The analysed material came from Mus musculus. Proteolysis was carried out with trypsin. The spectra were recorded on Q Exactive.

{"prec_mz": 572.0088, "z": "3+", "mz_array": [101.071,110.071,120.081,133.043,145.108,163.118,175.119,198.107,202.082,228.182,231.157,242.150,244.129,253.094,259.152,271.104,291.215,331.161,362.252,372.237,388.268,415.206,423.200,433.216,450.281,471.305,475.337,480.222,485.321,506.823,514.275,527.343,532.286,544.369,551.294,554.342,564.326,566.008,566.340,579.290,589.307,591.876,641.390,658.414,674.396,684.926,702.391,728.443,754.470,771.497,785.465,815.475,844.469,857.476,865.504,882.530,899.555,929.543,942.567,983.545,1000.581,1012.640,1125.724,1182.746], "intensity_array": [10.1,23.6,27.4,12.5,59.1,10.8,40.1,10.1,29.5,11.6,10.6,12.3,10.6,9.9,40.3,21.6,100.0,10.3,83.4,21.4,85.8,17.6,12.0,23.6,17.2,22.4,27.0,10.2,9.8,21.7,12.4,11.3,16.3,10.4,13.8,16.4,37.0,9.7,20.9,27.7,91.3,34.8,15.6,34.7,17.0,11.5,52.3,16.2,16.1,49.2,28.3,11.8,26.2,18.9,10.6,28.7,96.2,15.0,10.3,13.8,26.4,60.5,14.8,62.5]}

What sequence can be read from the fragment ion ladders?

A precursor at m/z 572.0088 with charge 3+ means a neutral mass of 1713.005 Da.

y ladder as read from the C-terminus, with water plus a proton (19.018) as the base:
y1 291.215: +272.197 = K(+144.10)
y2 388.268: +97.053 = P
y3 544.369: +156.101 = R
y4 658.414: +114.045 = N
y5 771.497: +113.083 = L/I
y6 899.555: +128.058 = Q
y7 1012.640: +113.085 = L/I
y8 1125.724: +113.084 = L/I
y9 1182.746: +57.022 = G
From the end of the y ladder to the whole peptide (MH+): 531.27 = an open gap

b-ion series, N-terminus onward, starting at 1.007 (a proton):
b1 259.152: +258.145 = N with the terminal +144.10
b3 433.216: +174.064 = a gap consistent with S + S
b4 532.286: +99.070 = V
b5 589.307: +57.021 = G
b6 702.391: +113.084 = L/I
b7 815.475: +113.084 = L/I

That gives [iTRAQ4plex]-N<gap 174.064>VGLLQLNRPK[iTRAQ4plex]; these steps do not settle the rest. Leu and Ile weigh the same, so both are written L.

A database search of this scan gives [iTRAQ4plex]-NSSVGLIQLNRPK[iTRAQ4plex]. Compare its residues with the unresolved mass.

174.064 Da is SS, whose residues add up to 174.064.
Its calculated mass is 1713.014 Da, and the precursor gives 1713.005.

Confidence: confident, 99%
Matched peaks:
ion	m/z
Q immonium	101.071
tag ion	145.108
a1	231.157
int IQ	242.150
int SVG	244.129
b1	259.152
y1	291.215
int SSVG	331.161
y2	388.268
b3-H2O	415.206
b3	433.216
y6++	450.281
y7++	506.823
b4-H2O	514.275
y3-NH3	527.343
b4	532.286
y3	544.369
parent-H2O+++	566.008
parent-NH3+++	566.340
b5	589.307
y9++	591.876
y4-NH3	641.390
y4	658.414
a6	674.396
y11++	684.926
b6	702.391
y12++	728.443
y5-NH3	754.470
y5	771.497
b7	815.475
y6-NH3	882.530
y6	899.555
y7	1012.640
y8	1125.724
y9	1182.746